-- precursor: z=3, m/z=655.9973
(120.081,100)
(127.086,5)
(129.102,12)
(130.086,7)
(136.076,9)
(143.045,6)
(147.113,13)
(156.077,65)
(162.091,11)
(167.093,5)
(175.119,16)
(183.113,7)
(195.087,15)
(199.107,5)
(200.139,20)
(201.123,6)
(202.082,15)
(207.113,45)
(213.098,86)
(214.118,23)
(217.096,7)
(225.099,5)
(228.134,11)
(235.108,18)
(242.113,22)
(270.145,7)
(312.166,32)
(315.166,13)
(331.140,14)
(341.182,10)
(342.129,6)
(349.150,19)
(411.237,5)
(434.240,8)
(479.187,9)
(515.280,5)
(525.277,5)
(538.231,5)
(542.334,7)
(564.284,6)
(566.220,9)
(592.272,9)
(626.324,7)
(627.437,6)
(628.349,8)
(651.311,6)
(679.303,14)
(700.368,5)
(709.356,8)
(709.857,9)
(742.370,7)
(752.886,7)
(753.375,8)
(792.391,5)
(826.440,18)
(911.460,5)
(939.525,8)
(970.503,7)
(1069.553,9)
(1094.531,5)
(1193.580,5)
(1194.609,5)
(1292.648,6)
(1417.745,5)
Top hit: FSNISPEN(+0.98)HISLTNVVGH [0.98]
Mods: deamidation on N8
Chemical formula: C86H132N24O29
Calculated monoisotopic mass: 1964.9592 Da
Explained intensity: 69%
Backbone bonds with an ion: 11 of 17
Protein's organism: Homo sapiens
Neutral mass: 1964.970 Da
Residues the ladder does not order: F1-S2, I4-S5, P6-H9, S11-L12
Annotation:
mz,ion
120.081,immonium F
213.098,y2+
156.077,y1+
207.113,a2+
312.166,y3+
214.118,NV internal
200.139,NI-CO internal
349.150,b3+
235.108,b2+
826.440,y8+
202.082,SN internal
195.087,y2-H2O+
331.140,b3-H2O+
679.303,PEN(+0.98)HIS internal
315.166,SNI internal
228.134,NI internal
592.272,PEN(+0.98)HI internal
709.857,y13++ isotope
479.187,PEN(+0.98)H internal
709.356,y13++
939.525,y9+
626.324,y6+
183.113,IS-H2O internal
217.096,b2-H2O+
201.123,IS internal
342.129,PEN(+0.98) internal
525.277,y5+
411.237,y4+

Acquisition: The sample comes from Homo sapiens. Recorded for this sample: clinical group: histologically normal; time: fetal; material: brain; extract: basic reversed-phase peptide fractionation; method: basic reversed-phase fractionation, LTQ Orbitrap Elite; fraction: 21. Which fragmentation method? HCD.